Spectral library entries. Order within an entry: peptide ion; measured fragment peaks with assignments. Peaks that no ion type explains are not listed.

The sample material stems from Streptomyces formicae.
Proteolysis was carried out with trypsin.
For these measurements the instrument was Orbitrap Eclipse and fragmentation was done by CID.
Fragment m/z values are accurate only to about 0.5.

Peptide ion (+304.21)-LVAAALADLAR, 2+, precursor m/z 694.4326
659.41;100 = b4 / 970.54;50 = y10 / 1029.62;48 = b8 / 418.29;31 = b1 / 359.22;30 = y3 /
871.55;21 = y9 / 517.36;19 = b2 / 730.44;18 = b5 / 685.36;14 = precursor-H2O²⁺ / 843.57;11 = b6 /
390.32;9 = a1 / 631.41;8 = a4 / 588.37;8 = b3 / 1030.62;7 = b8 M+1 / 872.36;7 = y9 M+1 /
1213.66;7 = b10 / 729.37;7 = y7 / 800.37;6 = y8 / 658.33;6 = y6 / 914.67;5 = b7 /
1142.74;5 = b9
How sure: firm

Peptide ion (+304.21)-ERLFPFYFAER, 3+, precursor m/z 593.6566
802.85;100 = b10²⁺ / 738.45;50 = b9²⁺ / 929.45;31 = y7 / 702.81;30 = b8²⁺ / 686.41;25 = b3-NH3 /
832.42;21 = y6 / 703.39;19 = b3 / 930.40;19 = y7 M+1 / 465.14;18 = y7²⁺ or b5-H2O²⁺ / 685.28;17 = y5 /
522.19;14 = y4 / 474.28;14 = b5²⁺
How sure: firm

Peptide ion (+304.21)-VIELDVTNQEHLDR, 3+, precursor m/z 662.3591
874.54;100 = b5 / 646.37;49 = b3 / 905.98;47 = b13²⁺ / 556.27;45 = y9²⁺ / 1012.41;43 = y8 /
911.40;34 = y7 / 540.25;33 = y4 / 973.54;26 = b6 / 506.61;23 = y8²⁺ / 875.46;22 = b5 M+1 /
848.44;21 = b12²⁺ / 759.49;19 = b4 / 1013.37;18 = y8 M+1 / 517.28;17 = b2 / 797.39;17 = y6 /
404.23;16 = b1 / 403.07;16 = y3 / 537.84;15 = b7²⁺ / 792.38;15 = b11²⁺ / 669.26;13 = y5 /
974.57;13 = b6 M+1 / 647.47;13 = b3 M+1 / 912.37;12 = y7 M+1 / 1074.64;12 = b7 / 290.08;12 = y2 /
528.79;12 = b7-H2O²⁺ / 456.14;10 = y7²⁺ / 723.35;8 = b10²⁺ / 1111.44;8 = y9 / 995.41;7 = y8-NH3
How sure: firm

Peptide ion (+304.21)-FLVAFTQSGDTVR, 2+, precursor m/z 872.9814
1293.61;100 = y12 / 1081.48;82 = y10 / 1370.71;72 = b10 / 1180.56;71 = y11 / 452.30;66 = b1 /
565.33;61 = b2 / 735.47;47 = b4 / 1010.50;41 = y9 / 864.02;40 = precursor-H2O²⁺ / 664.39;39 = b3 /
375.19;34 = y3 / 424.31;25 = a1 / 863.46;20 = y8 / 1111.62;18 = b7 / 1181.40;18 = y11 M+1 /
634.38;17 = y6 / 1570.73;14 = b12
How sure: firm

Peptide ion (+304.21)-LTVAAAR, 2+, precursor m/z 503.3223
831.48;100 = b6 / 760.44;73 = b5 / 494.30;67 = precursor-H2O²⁺ / 588.33;60 = y6 / 689.42;52 = b4 /
418.30;45 = b1 / 618.39;28 = b3 / 175.06;26 = y1 / 491.25;11 = a2 / 589.46;10 = y6 M+1 /
571.36;9 = y6-NH3 / 761.38;8 = b5 M+1 / 390.34;8 = a1 / 158.09;7 = y1-NH3 / 519.24;6 = b2
How sure: firm